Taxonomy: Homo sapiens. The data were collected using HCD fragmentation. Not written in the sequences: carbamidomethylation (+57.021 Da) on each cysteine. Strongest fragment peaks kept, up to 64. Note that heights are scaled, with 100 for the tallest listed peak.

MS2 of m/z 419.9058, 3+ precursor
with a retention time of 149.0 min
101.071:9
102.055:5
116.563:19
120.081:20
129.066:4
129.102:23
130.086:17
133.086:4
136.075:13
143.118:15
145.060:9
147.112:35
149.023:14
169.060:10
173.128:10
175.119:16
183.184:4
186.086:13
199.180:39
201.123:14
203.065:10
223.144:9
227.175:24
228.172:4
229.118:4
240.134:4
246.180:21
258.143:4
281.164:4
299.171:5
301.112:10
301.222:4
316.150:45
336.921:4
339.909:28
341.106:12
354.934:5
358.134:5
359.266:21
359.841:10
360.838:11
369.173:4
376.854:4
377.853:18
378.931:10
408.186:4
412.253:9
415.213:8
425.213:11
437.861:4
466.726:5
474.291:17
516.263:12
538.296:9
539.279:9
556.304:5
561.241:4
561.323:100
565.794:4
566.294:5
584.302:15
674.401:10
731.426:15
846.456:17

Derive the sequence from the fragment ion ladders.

Precursor: m/z 419.9058; charge: 3+; neutral mass: 1256.696 Da.

From a start of water plus a proton (19.018), the y ions read from the C-terminal end:
y1 147.112: +128.094 = K
y2 246.180: +99.068 = V
y3 359.266: +113.086 = L/I
y4 474.291: +115.025 = D
y5 561.323: +87.032 = S
y6 674.401: +113.078 = L/I
y7 731.426: +57.025 = G
y8 846.456: +115.030 = tentatively D
From the last y ion to the whole peptide (MH+): 411.25 = residues left unassigned

The b ladder begins at 1.007 (a proton) and is read from the N-terminus:
b2 227.175: +226.168 = tentatively L/I + L/I
b4 412.253: +185.078 = maybe A + N, or G + Q; order not shown
b6 584.302: +172.049 = maybe D + G; order not shown

From these steps alone: {226.168}{185.078}{115.030}GLSDLVK. L is written for L/I.

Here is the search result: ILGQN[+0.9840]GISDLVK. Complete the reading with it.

226.168 Da is IL, whose residues add up to 226.168.
185.078 Da is GQ, whose residues add up to 185.080.
115.030 Da is N[+0.9840], whose residues add up to 115.027.
The whole peptide comes to 1256.698 Da, against 1256.696 measured.

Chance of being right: 0.99
Assignments:
147.112 y1+
246.180 y2+
359.266 y3+
474.291 y4+
561.323 y5+
281.164 y5++
674.401 y6+
731.426 y7+
846.456 y8+
227.175 b2+
412.253 b4+
584.302 b6+
129.102 y1-H2O+
130.086 y1-NH3+
228.172 y2-H2O+
415.213 y8-NH3++
566.294 b6-H2O+
199.180 a2+
556.304 a6+
173.128 int IS-CO
186.086 int GQ
201.123 int IS
203.065 int SD
229.118 int DL
240.134 int GIS-H2O
258.143 int GIS
299.171 int LGQ
301.112 int GQN[+0.9840]
316.150 int ISD
358.134 int GQN[+0.9840]G
101.071 imm Q